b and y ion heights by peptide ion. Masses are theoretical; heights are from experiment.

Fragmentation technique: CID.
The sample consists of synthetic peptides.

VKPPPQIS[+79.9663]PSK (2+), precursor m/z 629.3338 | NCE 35
228.171 (4) "b2"
331.198 (1) "y3"
467.226 (17) "y8 2+"
498.196 (2) "y4"
515.752 (44) "y9 2+"
579.800 (100) "y10 2+"
611.280 (6) "y5"
760.472 (1) "b7"
933.444 (2) "y8"
1030.497 (21) "y9"

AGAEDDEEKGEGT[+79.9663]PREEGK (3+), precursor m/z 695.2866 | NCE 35
200.103 (2) "b3"
204.134 (10) "y2"
329.146 (5) "b4"
333.177 (9) "y3"
358.190 (100) "y6 2+"
444.173 (12) "b5"
462.219 (6) "y4"
477.208 (10) "y8 2+"
501.704 (4) "b10 2+"
541.729 (4) "y9 2+"
559.199 (9) "b6"
566.225 (11) "b11 2+"
570.240 (6) "y10 2+"
618.321 (11) "y5"
634.288 (14) "y11 2+"
685.243 (6) "b13 2+"
688.242 (1) "b7"
698.809 (2) "y12 2+"
715.373 (37) "y6"
733.770 (1) "b14 2+"
763.330 (18) "y13 2+"
811.820 (9) "b15 2+"
817.285 (9) "b8"
820.844 (40) "y14 2+"
876.341 (25) "b16 2+"
878.357 (52) "y15 2+"
896.387 (5) "y7"
940.863 (80) "b17 2+"
942.878 (44) "y16 2+"
945.380 (6) "b9"
953.409 (4) "y8"
969.373 (12) "b18 2+"
978.397 (10) "y17 2+"
1002.401 (3) "b10"
1006.908 (6) "y18 2+"
1131.444 (12) "b11"
1139.473 (3) "y10"
1188.465 (1) "b12"
1369.479 (6) "b13"

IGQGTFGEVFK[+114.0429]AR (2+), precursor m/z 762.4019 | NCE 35
246.156 (10) "y2"
299.171 (7) "b3"
356.193 (4) "b4"
432.240 (1) "y6 2+"
457.241 (8) "b5"
460.751 (3) "y7 2+"
488.294 (33) "y3"
534.285 (7) "y8 2+"
584.809 (7) "y9 2+"
604.309 (21) "b6"
613.320 (10) "y10 2+"
635.362 (68) "y4"
639.828 (9) "b11 2+"
661.330 (15) "b7"
675.346 (11) "b12 2+"
677.349 (19) "y11 2+"
705.860 (83) "y12 2+"
734.431 (91) "y5"
790.373 (5) "b8"
863.473 (22) "y6"
889.441 (11) "b9"
920.495 (100) "y7"
1036.510 (9) "b10"
1067.563 (69) "y8"
1168.611 (16) "y9"
1225.632 (29) "y10"
1278.648 (22) "b11"
1349.685 (10) "b12"

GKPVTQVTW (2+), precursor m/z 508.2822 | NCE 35
186.124 (29) "b2"
205.097 (65) "y1"
283.176 (3) "b3"
306.145 (55) "y2"
355.713 (1) "b7 2+"
382.245 (26) "b4"
405.213 (16) "y3"
406.237 (15) "b8 2+"
479.771 (18) "y8 2+"
483.293 (18) "b5"
533.272 (14) "y4"
611.351 (22) "b6"
634.320 (28) "y5"
710.420 (55) "b7"
811.467 (100) "b8"
830.441 (89) "y7"

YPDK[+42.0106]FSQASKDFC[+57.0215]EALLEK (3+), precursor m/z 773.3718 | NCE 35
261.123 (10) "b2"
273.632 (2) "b4 2+"
276.155 (7) "y2"
287.184 (3) "y5 2+"
347.166 (3) "b5 2+"
376.150 (5) "b3"
389.239 (31) "y3"
390.682 (14) "b6 2+"
431.721 (3) "y7 2+"
454.711 (8) "b7 2+"
490.230 (14) "b8 2+"
502.324 (17) "y4"
505.255 (2) "y8 2+"
533.746 (3) "b9 2+"
546.256 (24) "b4"
562.768 (7) "y9 2+"
573.361 (27) "y5"
597.793 (12) "b10 2+"
626.816 (22) "y10 2+"
655.307 (59) "b11 2+"
670.332 (27) "y11 2+"
693.324 (34) "b5"
702.403 (37) "y6"
705.850 (29) "y12 2+"
728.841 (46) "b12 2+"
780.356 (3) "b6"
808.856 (15) "b13 2+"
813.396 (47) "y14 2+"
862.434 (34) "y7"
873.377 (17) "b14 2+"
886.930 (63) "y15 2+"
908.415 (22) "b7"
965.438 (15) "b16 2+"
971.983 (37) "y16 2+"
979.452 (15) "b8"
1009.502 (64) "y8"
1021.980 (17) "b17 2+"
1029.496 (100) "y17 2+"
1066.484 (20) "b9"
1078.022 (85) "y18 2+"
1086.501 (27) "b18 2+"
1124.529 (44) "y9"
1194.579 (7) "b10"
1252.624 (8) "y10"
1309.606 (2) "b11"
1339.656 (5) "y11"
1410.693 (2) "y12"
1456.674 (3) "b12"

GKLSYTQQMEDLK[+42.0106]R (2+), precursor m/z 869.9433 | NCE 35
299.208 (6) "b3"
345.224 (7) "y2"
386.240 (2) "b4"
389.708 (1) "b7 2+"
453.738 (2) "b8 2+"
458.309 (50) "y3"
481.242 (1) "y7 2+"
519.258 (3) "b9 2+"
545.271 (3) "y8 2+"
549.303 (21) "b5"
573.336 (37) "y4"
583.779 (3) "b10 2+"
595.795 (2) "y9 2+"
641.293 (3) "b11 2+"
650.351 (10) "b6"
677.327 (4) "y10 2+"
697.835 (4) "b12 2+"
702.378 (33) "y5"
777.385 (18) "y12 2+"
778.409 (18) "b7"
782.887 (7) "b13 2+"
833.419 (68) "y6"
841.433 (49) "y13 2+"
906.468 (14) "b8"
961.477 (48) "y7"
1037.508 (15) "b9"
1089.536 (45) "y8"
1166.551 (24) "b10"
1190.583 (100) "y9"
1281.578 (52) "b11"
1353.647 (41) "y10"
1394.662 (11) "b12"
1440.679 (62) "y11"
1553.763 (18) "y12"
1564.768 (23) "b13"

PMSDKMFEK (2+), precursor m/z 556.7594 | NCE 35
229.101 (18) "b2"
276.155 (4) "y2"
316.133 (5) "b3"
423.224 (9) "y3"
431.159 (24) "b4"
442.713 (9) "y7 2+"
483.707 (5) "b8 2+"
508.233 (32) "y8 2+"
682.359 (29) "y5"
690.295 (5) "b6"
797.386 (9) "y6"
837.363 (10) "b7"
884.418 (100) "y7"
966.406 (27) "b8"
1015.459 (18) "y8"

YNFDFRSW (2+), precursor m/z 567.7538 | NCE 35
205.097 (17) "y1"
278.114 (58) "b2"
292.129 (11) "y2"
422.193 (3) "b6 2+"
425.182 (17) "b3"
429.201 (5) "y6 2+"
448.230 (21) "y3"
465.709 (12) "b7 2+"
486.222 (5) "y7 2+"
540.209 (17) "b4"
595.299 (39) "y4"
687.277 (6) "b5"
710.326 (46) "y5"
843.378 (11) "b6"
857.394 (100) "y6"
930.410 (20) "b7"
971.437 (6) "y7"

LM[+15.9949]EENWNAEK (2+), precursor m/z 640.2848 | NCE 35
261.127 (17) "b2"
276.155 (9) "y2"
324.161 (8) "y5 2+"
347.193 (11) "y3"
390.169 (8) "b3"
461.235 (21) "y4"
510.225 (2) "y8 2+"
519.212 (12) "b4"
583.743 (24) "y9 2+"
633.255 (7) "b5"
647.315 (7) "y5"
761.358 (21) "y6"
819.334 (11) "b6"
890.400 (22) "y7"
933.377 (9) "b7"
1004.414 (9) "b8"
1019.443 (100) "y8"
1133.457 (10) "b9"
1166.478 (2) "y9"

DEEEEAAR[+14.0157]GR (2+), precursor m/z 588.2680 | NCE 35
232.140 (4) "y2"
245.077 (4) "b2"
272.669 (8) "y5 2+"
337.191 (9) "y6 2+"
374.119 (3) "b3"
402.257 (17) "y3"
466.233 (27) "y8 2+"
473.294 (1) "y4"
503.162 (2) "b4"
530.755 (100) "y9 2+"
544.331 (4) "y5"
632.205 (1) "b5"
944.396 (3) "b8"
1001.417 (2) "b9"

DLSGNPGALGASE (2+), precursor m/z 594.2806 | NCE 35
229.118 (4) "b2"
235.092 (13) "y2"
306.130 (1) "y3"
316.150 (5) "b3"
363.151 (11) "y4"
373.172 (6) "b4"
476.235 (20) "y5"
487.215 (55) "b5"
547.272 (7) "y6"
584.267 (17) "b6"
604.294 (2) "y7"
641.289 (4) "b7"
701.346 (100) "y8"
712.326 (16) "b8"
815.389 (5) "y9"
825.410 (24) "b9"
872.411 (7) "y10"
882.432 (4) "b10"
953.469 (24) "b11"
959.443 (4) "y11"
1040.501 (30) "b12"

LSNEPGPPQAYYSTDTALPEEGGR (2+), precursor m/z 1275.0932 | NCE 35
418.204 (2) "y4"
644.300 (58) "y6"
757.384 (15) "y7"
828.421 (6) "y8"
920.447 (1) "b9"
929.469 (12) "y9"
976.455 (17) "y18 2+"
991.484 (3) "b10"
1044.496 (11) "y10"
1053.492 (100) "y20 2+"
1118.014 (5) "y21 2+"
1145.543 (5) "y11"
1154.548 (4) "b11"
1175.035 (5) "y22 2+"
1218.551 (1) "y23 2+"
1232.575 (15) "y12"
1317.611 (5) "b12"
1395.639 (12) "y13"
1404.643 (1) "b13"
1505.691 (1) "b14"
1558.702 (7) "y14"
1620.718 (6) "b15"
1629.739 (6) "y15"
1721.765 (3) "b16"
1757.798 (1) "y16"
1792.802 (7) "b17"
1854.850 (2) "y17"
1905.886 (30) "b18"
1951.903 (5) "y18"